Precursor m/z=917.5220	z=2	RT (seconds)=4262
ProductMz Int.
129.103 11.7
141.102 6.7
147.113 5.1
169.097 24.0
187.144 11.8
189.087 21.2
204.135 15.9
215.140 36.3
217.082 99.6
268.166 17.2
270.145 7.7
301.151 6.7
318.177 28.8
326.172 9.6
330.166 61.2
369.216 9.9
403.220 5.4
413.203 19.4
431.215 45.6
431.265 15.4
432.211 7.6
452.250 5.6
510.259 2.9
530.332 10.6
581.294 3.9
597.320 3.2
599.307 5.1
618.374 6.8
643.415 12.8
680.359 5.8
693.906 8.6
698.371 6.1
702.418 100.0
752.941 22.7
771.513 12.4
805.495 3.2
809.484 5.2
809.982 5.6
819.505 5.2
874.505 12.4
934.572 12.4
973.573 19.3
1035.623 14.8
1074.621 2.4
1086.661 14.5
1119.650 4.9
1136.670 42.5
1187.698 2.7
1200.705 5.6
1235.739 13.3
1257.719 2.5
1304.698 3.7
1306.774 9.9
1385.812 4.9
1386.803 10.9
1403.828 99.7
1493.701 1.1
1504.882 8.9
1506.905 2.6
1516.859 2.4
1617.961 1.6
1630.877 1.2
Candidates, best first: {"SELTPAVTTYKLVINGK": "99%"}
Mods: none
Calculated monoisotopic mass: 1833.0248 Da
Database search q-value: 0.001
Species: Streptococcus sp.
Termini: one end was not made by the enzyme
Stretches of unproven order: S1-E2
Peak assignments: 129.103 -> y1-18 | 141.102 -> internal PA-28 | 147.113 -> y1 | 169.097 -> internal PA | 187.144 -> internal LT-28 | 189.087 -> a2 | 204.135 -> y2 | 215.140 -> internal LT | 217.082 -> b2 | 268.166 -> internal PAV | 270.145 -> internal TPA | 301.151 -> y3-17 | 318.177 -> y3 | 330.166 -> b3 | 369.216 -> internal TPAV | 403.220 -> a4 | 413.203 -> b4-18 | 431.215 -> b4 | 431.265 -> y4 | 510.259 -> b5-18 | 530.332 -> y5 | 581.294 -> b6-18 | 599.307 -> b6 | 618.374 -> y11^2+ | 643.415 -> y6 | 680.359 -> b7-18 | 693.906 -> y13-17^2+ | 698.371 -> b7 | 702.418 -> y13^2+ | 752.941 -> y14^2+ | 771.513 -> y7 | 809.484 -> y15^2+ | 809.982 -> y15^2+ 13C | 934.572 -> y8 | 1035.623 -> y9 | 1119.650 -> y10-17 | 1136.670 -> y10 | 1235.739 -> y11 | 1306.774 -> y12 | 1385.812 -> y13-18 | 1386.803 -> y13-17 | 1403.828 -> y13 | 1504.882 -> y14 | 1516.859 -> b14 | 1617.961 -> y15

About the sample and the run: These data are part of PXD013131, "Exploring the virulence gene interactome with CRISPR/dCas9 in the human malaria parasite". The sample under study is from Plasmodium falciparum 3D7. The study identifies proteins associated with var virulence gene regulatory elements in Plasmodium falciparum by targeting a tagged, catalytically inactive Cas9 to var promoters or introns, cross-linking, and immunoprecipitating chromatin for label-free proteomics. A non-targeted dCas9 strain served as background control, with replicate immunoprecipitations per strain. Recorded for this sample: strain: 3D7. Digestion protease: trypsin. Precursors were fragmented using HCD; instrument: Q Exactive HF-X.